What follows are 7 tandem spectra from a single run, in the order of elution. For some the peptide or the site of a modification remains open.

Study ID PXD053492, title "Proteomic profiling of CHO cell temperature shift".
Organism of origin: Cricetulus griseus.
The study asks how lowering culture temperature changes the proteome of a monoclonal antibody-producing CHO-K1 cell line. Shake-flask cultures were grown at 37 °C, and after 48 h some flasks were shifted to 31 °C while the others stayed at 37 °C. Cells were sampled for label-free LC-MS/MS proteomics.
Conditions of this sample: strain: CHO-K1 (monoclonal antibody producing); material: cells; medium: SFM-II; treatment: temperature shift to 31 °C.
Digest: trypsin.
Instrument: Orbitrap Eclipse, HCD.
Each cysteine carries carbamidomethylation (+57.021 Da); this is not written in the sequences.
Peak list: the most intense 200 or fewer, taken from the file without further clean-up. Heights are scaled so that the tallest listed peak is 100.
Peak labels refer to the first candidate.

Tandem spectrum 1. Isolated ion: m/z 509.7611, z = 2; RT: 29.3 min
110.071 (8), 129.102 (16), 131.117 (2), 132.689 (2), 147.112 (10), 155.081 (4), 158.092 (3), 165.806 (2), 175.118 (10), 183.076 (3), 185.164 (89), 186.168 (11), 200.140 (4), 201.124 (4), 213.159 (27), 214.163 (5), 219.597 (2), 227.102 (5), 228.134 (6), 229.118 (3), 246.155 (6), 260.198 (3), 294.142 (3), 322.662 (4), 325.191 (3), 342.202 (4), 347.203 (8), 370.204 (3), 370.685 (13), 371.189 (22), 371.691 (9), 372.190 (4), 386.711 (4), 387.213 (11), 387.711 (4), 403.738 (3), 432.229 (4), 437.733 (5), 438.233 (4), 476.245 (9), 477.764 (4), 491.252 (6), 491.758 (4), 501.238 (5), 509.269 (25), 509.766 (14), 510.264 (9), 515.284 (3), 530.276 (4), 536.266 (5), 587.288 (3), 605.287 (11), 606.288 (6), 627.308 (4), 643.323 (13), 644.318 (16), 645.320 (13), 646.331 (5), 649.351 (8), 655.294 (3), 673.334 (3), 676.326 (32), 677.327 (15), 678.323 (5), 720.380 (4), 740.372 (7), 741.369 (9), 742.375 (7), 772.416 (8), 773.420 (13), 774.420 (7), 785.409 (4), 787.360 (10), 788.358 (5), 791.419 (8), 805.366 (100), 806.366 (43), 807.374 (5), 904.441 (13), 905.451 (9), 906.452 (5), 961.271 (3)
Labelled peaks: 175.118 y1 +R, 246.155 y2 +A, 347.203 y3 +T, 476.245 y4 +E, 605.287 y5 +E, 676.326 y6 +A, 805.366 y7 +E, 904.441 y8 +V, 213.159 b2 +LV, 342.202 b3 +E, 158.092 y1-NH3, 294.142 y5-H2O^2, 787.360 y7-H2O, 185.164 a2, 201.124 int(VE-CO), 229.118 int(VE), 186.168 a2+i, 214.163 b2+i, 606.288 y5+i, 677.327 y6+i, 788.358 y7-H2O+i, 806.366 y7+i, 807.374 y7+2i, 905.451 y8+i, 906.452 y8+2i
First choice: LVEAEETAR selected as M+1, very high

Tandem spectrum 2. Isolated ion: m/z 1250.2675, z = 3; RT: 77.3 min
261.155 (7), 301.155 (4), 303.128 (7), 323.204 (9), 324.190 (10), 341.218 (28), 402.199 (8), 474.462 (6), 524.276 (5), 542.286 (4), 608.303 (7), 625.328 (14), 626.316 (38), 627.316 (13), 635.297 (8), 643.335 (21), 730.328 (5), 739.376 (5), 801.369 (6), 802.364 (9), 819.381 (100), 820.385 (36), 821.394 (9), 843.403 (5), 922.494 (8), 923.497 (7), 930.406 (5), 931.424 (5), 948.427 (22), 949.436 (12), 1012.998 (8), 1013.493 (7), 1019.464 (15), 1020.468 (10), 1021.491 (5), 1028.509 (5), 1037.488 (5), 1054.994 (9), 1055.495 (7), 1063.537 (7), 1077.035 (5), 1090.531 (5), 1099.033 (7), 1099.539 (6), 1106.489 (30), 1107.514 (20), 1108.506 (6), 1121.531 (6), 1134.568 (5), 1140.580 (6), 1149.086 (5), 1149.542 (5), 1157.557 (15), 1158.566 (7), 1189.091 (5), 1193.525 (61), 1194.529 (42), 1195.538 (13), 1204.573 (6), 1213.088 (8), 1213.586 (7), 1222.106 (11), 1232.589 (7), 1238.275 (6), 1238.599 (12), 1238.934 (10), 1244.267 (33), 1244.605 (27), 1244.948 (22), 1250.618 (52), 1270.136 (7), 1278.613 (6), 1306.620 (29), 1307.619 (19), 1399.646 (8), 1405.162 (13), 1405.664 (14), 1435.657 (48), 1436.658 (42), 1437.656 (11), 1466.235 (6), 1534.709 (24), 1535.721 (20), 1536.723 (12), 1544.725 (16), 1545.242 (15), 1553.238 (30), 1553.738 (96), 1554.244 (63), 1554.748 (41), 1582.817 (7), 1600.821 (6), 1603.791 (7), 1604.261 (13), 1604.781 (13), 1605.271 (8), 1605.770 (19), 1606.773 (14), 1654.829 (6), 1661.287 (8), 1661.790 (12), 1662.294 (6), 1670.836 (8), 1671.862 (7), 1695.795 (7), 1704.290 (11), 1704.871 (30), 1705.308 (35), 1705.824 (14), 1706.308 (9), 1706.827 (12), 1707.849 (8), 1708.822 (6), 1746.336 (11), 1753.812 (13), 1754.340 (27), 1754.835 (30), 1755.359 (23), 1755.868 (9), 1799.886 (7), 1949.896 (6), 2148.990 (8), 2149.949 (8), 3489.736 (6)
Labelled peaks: 261.155 y2 +NK, 635.297 y6, 819.381 y8 +PS, 948.427 y9 +E, 1019.464 y10 +A, 1106.489 y11 +S, 1193.525 y12 +S, 1306.620 y13 +I, 1435.657 y14 +E, 1534.709 y15 +V, 1605.770 y16 +A, 1949.896 y19 +N[+0.9840]QT, 2149.949 y21 +AE, 1189.091 y23^2 +KV, 1405.162 y27^2, 1553.738 y30^2 +PSI, 1604.261 y31^2 +T, 1661.287 y32^2 +N, 1754.340 y34^2 +VS, 341.218 b3 +QIV, 542.286 b5 +SN, 643.335 b6 +T, 1670.836 b16, 1799.886 b17 +E, 1157.557 b22^2, 1222.106 b23^2 +E, 1278.613 b24^2 +I, 801.369 y8-H2O, 802.364 y8-NH3, 930.406 y9-H2O, 1544.725 y30-H2O^2, 1695.795 y33-H2O^2, 323.204 b3-H2O, 324.190 b3-NH3, 524.276 b5-H2O, 625.328 b6-H2O, 626.316 b6-NH3, 922.494 b9-H2O, 1582.817 b15-NH3, 1012.998 b19-H2O^2, 1099.033 b21-H2O^2, 1213.088 b23-H2O^2, 1270.136 b24-NH3^2, 1244.267 parent-H2O^3, 303.128 int(SNT), 402.199 int(VSNT), 627.316 b6-NH3+i, 820.385 y8+i, 821.394 y8+2i, 923.497 b9-H2O+i, 949.436 y9+i, 1013.493 b19-H2O^2+i, 1020.468 y10+i, 1099.539 b21-H2O^2+i, 1194.529 y12+i, 1195.538 y12+2i, 1213.586 b23-H2O^2+i, 1244.605 parent-H2O^3+i, 1244.948 parent-H2O^3+2i, 1307.619 y13+i, 1405.664 y27^2+i, 1436.658 y14+i, 1437.656 y14+2i, 1535.721 y15+i, 1536.723 y15+2i, 1554.244 y30^2+i, 1554.748 y30^2+2i, 1606.773 y16+i, 1661.790 y32^2+i, 1662.294 y32^2+2i, 1754.835 y34^2+i
First choice: QIVSNTPSISETDKVAEN[+0.9840]QTAVEISSAEPSGSTENK, low; else QIVSNTPSISETDKVAENQ[+0.9840]TAVEISSAEPSGSTENK, very low
The site of the modification is ambiguous.

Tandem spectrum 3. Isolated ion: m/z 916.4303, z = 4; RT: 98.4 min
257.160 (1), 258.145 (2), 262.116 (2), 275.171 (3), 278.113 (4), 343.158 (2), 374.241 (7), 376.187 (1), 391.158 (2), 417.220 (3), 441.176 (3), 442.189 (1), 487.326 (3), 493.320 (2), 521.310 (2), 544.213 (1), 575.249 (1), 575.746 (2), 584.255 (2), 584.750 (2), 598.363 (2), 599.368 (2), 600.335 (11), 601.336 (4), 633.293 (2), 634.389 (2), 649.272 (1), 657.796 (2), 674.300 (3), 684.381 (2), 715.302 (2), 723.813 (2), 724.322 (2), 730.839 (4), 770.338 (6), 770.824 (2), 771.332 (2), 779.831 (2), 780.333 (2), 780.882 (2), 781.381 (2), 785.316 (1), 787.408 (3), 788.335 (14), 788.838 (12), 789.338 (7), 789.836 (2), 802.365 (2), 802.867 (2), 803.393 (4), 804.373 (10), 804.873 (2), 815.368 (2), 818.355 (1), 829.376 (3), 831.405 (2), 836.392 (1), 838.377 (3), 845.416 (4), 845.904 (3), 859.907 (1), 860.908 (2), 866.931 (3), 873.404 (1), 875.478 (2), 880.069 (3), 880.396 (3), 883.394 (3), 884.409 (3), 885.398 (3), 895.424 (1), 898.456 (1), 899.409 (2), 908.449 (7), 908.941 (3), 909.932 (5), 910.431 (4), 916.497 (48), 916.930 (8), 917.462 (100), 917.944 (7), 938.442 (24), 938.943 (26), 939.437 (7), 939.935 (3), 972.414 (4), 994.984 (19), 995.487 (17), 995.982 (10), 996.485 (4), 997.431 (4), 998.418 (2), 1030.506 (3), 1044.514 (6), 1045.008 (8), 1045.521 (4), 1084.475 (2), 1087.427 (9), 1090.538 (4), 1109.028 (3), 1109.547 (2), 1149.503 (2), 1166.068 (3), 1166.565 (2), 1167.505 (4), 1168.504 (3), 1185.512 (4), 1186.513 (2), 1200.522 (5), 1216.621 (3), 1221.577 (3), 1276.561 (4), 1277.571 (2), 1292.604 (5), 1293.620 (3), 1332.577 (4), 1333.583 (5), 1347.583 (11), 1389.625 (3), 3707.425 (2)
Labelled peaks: 275.171 y2 +QK, 600.335 y5 +PVE, 780.882 y14^2, 845.416 y15^2 +E, 909.932 y16^2 +E, 938.442 y17^2 +G, 994.984 y18^2 +I, 1044.514 y19^2 +V, 1109.028 y20^2 +E, 1166.068 y21^2 +N, 544.213 b5, 883.394 b8 +PEL, 997.431 b9 +N, 1084.475 b10 +S, 1185.512 b11 +T, 1332.577 b12 +F, 723.813 b13^2 +N, 788.335 b14^2 +E, 257.160 y2-H2O, 258.145 y2-NH3, 836.392 y15-H2O^2, 1167.505 b11-H2O, 584.255 b11-H2O^2, 584.750 b11-NH3^2, 657.796 b12-H2O^2, 715.302 b13-NH3^2, 779.831 b14-NH3^2, 885.398 b16-H2O^2, 262.116 int(FN), 343.158 int(NEV), 391.158 int(FNE), 601.336 y5+i, 780.333 b14-NH3^2+i, 781.381 y14^2+i, 788.838 b14^2+i, 789.338 b14^2+2i, 789.836 b14^2+3i, 910.431 y16^2+i, 938.943 y17^2+i, 939.437 y17^2+2i, 939.935 y17^2+3i, 995.487 y18^2+i, 995.982 y18^2+2i, 996.485 y18^2+3i, 1045.008 y19^2+i, 1166.565 y21^2+i, 1168.504 b11-H2O+i, 1186.513 b11+i, 1333.583 b12+i
First choice: N[+0.9840]GFSHPELNSTFNEVIGEESSSEAEKEIPVEQK, high

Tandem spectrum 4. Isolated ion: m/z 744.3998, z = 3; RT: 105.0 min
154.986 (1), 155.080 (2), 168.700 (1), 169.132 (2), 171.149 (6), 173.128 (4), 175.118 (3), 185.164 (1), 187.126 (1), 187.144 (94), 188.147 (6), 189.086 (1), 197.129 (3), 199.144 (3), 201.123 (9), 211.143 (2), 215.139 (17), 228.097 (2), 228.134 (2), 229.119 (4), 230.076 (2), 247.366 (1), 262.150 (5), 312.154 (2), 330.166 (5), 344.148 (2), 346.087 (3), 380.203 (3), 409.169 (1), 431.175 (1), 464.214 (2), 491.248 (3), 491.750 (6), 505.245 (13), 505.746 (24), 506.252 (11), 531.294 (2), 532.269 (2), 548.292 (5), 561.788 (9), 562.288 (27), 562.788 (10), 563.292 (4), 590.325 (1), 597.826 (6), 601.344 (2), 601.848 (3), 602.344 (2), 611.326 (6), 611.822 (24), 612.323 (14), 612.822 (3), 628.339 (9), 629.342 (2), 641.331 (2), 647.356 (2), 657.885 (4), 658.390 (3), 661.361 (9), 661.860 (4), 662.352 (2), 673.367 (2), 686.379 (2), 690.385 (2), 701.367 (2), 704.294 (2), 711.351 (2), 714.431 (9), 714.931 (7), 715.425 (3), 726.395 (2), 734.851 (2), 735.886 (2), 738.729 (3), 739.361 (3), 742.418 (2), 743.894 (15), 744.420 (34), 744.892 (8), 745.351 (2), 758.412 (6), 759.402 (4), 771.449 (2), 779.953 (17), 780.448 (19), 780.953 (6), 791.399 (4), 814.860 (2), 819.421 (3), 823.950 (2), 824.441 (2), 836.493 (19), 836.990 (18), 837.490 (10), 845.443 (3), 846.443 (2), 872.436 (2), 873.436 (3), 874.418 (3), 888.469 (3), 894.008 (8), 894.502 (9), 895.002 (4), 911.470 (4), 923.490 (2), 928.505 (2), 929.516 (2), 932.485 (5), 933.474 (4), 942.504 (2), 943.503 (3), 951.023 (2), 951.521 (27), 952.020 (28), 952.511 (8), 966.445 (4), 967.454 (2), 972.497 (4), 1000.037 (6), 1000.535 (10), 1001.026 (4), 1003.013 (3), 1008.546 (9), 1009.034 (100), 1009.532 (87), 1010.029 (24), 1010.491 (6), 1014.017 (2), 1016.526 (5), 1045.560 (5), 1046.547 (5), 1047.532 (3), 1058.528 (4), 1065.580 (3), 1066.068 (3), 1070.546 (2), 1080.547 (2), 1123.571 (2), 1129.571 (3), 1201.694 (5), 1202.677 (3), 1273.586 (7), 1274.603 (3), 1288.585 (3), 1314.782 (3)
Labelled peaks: 175.118 y1 +R, 262.150 y2 +S, 590.325 y5 +TLN, 1201.694 y11, 601.344 y11^2, 1314.782 y12 +I, 657.885 y12^2, 714.431 y13^2 +L, 779.953 y14^2 +M, 836.493 y15^2 +I, 894.008 y16^2 +D, 951.521 y17^2 +N[+0.9840], 1009.034 y18^2 +D, 1065.580 y19^2 +L, 215.139 b2 +TL, 330.166 b3 +D, 928.505 b17^2, 872.436 y8-NH3, 942.504 y9-H2O, 771.449 y14-NH3^2, 1000.037 y18-H2O^2, 197.129 b2-H2O, 312.154 b3-H2O, 187.144 a2, 738.729 parent-NH3^3, 173.128 int(VT-CO), 201.123 int(VT), 228.134 int(LN), 229.119 int(LD), 346.087 int(DN[+0.9840]D), 188.147 a2+i, 601.848 y11^2+i, 602.344 y11^2+2i, 658.390 y12^2+i, 714.931 y13^2+i, 780.448 y14^2+i, 780.953 y14^2+2i, 836.990 y15^2+i, 837.490 y15^2+2i, 873.436 y8-NH3+i, 894.502 y16^2+i, 895.002 y16^2+2i, 952.020 y17^2+i, 1000.535 y18-H2O^2+i, 1009.532 y18^2+i, 1010.029 y18^2+2i
First choice: TLDN[+0.9840]DIMLIKLASP[+15.9949]VTLNSR, high

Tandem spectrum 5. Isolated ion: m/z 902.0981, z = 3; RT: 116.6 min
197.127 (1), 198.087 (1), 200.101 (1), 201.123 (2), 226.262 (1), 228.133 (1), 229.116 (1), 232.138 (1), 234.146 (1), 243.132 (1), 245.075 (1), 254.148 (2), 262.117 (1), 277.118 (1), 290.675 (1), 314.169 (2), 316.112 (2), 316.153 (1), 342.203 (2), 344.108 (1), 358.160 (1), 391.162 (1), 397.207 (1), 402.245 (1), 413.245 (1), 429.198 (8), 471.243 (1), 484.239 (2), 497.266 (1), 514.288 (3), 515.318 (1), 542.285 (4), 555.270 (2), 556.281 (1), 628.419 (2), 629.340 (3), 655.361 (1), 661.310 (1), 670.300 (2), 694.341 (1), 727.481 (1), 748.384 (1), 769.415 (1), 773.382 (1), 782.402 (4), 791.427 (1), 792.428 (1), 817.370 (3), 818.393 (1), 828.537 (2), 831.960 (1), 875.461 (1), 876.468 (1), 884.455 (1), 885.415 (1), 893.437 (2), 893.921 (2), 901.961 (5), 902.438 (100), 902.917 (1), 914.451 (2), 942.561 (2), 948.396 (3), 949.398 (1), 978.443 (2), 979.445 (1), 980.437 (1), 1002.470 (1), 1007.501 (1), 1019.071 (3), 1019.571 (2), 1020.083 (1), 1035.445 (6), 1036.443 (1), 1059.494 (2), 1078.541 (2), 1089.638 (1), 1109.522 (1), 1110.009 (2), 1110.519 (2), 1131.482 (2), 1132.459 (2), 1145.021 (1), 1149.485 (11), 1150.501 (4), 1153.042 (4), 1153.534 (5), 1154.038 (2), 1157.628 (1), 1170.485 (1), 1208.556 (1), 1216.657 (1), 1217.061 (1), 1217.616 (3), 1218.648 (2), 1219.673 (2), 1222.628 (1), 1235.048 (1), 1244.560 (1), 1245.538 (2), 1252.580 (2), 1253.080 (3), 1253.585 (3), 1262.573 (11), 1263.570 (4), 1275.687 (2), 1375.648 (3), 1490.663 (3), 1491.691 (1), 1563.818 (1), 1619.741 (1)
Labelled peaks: 232.138 y2 +GR, 402.245 y4 +AV, 628.419 y6 +LL, 727.481 y7 +V, 828.537 y8 +T, 942.561 y9 +N, 1089.638 y10 +F, 1275.687 y12 +GE, 1109.522 y20^2, 1153.042 y21^2 +S, 1217.061 y22^2 +Q, 1252.580 y23^2 +A, 201.123 b2 +VT, 1170.485 b11, 629.340 y12-H2O^2, 1208.556 y22-NH3^2, 254.148 b3-H2O, 1153.534 y21^2+i, 1154.038 y21^2+2i, 1253.080 y23^2+i, 1253.585 y23^2+2i
First choice: VTAQSTNSEETMQGEFNTVLLAVGR with a sodium ion in place of a proton (+21.982 Da) (unlocalised), high

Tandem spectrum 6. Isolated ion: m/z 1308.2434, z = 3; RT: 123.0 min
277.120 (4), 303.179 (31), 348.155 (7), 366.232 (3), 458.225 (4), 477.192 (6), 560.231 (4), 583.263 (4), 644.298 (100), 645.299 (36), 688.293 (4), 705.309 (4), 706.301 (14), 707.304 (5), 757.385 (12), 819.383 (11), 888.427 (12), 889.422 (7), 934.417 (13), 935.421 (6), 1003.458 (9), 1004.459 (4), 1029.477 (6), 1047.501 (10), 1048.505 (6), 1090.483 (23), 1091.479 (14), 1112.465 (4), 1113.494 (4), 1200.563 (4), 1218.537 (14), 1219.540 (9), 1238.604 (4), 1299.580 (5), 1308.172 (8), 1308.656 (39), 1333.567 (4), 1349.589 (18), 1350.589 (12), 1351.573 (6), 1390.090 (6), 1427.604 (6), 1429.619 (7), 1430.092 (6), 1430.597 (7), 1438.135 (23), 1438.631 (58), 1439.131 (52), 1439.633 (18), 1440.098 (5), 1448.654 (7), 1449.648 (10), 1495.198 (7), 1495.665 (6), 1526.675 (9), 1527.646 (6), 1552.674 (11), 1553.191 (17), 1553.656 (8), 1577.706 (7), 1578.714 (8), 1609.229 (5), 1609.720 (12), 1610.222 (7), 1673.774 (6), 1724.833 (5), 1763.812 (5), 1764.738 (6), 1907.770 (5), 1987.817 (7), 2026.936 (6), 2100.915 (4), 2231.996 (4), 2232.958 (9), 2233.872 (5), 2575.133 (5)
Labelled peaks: no assignments
First choice: unknown

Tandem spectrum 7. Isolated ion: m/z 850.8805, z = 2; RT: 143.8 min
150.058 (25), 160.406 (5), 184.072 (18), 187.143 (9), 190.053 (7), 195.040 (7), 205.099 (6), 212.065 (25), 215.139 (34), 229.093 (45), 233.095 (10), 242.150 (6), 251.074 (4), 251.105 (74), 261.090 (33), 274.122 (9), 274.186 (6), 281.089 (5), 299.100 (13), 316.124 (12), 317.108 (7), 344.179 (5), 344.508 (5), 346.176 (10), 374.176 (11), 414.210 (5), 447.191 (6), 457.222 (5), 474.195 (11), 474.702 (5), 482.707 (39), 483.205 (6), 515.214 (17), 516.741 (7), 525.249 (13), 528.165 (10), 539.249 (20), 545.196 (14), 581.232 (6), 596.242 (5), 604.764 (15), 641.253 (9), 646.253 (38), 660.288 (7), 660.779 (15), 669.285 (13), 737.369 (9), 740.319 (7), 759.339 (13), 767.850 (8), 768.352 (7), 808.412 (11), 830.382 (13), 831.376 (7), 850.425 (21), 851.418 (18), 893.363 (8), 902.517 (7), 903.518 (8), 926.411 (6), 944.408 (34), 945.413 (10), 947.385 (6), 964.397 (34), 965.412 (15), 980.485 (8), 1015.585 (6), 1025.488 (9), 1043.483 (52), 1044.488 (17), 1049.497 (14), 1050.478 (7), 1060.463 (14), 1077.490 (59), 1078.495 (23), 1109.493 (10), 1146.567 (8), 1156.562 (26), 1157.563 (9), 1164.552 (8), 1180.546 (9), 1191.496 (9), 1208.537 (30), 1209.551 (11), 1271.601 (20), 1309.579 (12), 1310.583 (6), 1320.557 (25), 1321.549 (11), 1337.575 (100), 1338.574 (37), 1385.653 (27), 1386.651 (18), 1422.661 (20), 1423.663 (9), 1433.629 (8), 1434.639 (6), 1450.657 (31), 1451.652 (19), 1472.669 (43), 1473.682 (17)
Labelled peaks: 150.058 y1 +M, 251.105 y2 +T, 515.214 y4 +E[+21.9819]L, 646.253 y5 +M, 759.339 y6 +I, 830.382 y7 +A, 1043.483 y9 +VN, 1156.562 y10 +I, 1271.601 y11 +D, 1472.669 y13 +SN, 229.093 b2 +NN, 316.124 b3 +S, 545.196 b5 +ND, 1337.575 b12, 1450.657 b13 +L, 233.095 y2-H2O, 346.176 y3-H2O, 926.411 y8-H2O, 212.065 b2-NH3, 299.100 b3-NH3, 528.165 b5-NH3, 641.253 b6-NH3, 740.319 b7-NH3, 1320.557 b12-NH3, 1433.629 b13-NH3, 1309.579 a12, 1422.661 a13, 187.143 int(LT-CO), 215.139 int(LT), 317.108 int(SND), 1044.488 y9+i, 1157.563 y10+i, 1310.583 a12+i, 1321.549 b12-NH3+i, 1338.574 b12+i, 1423.663 a13+i, 1434.639 b13-NH3+i, 1451.652 b13+i, 1473.682 y13+i
First choice: NNSNDIVNAIMELTM + a sodium ion in place of a proton (+21.982 Da) (site open), high